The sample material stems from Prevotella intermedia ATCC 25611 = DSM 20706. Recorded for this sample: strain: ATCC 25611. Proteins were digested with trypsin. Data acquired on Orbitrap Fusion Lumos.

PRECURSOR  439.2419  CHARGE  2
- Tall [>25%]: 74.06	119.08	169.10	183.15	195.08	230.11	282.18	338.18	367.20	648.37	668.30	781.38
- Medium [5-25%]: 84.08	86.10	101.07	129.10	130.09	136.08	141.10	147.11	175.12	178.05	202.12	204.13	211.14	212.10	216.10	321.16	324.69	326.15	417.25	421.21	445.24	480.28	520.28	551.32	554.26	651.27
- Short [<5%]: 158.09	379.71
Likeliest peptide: TQPAIYGK - secure
PTMs: none
Calculated mass: 876.4705 Da
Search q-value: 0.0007
Residues the ladder does not order: T1-Q2
Fragment ions: y1 = 147.11, y2 = 204.13, y3 = 367.20, y4 = 480.28, y5 = 551.32, y6 = 648.37, y6^2 = 324.69, b2 = 230.11, y1-H2O = 129.10, y1-NH3 = 130.09, b2-H2O = 212.10, a1 = 74.06, a2 = 202.12, internal PAI = 282.18, internal PAIY = 445.24, imm K-NH3 = 84.08, imm L/I = 86.10, imm Q = 101.07, imm Y = 136.08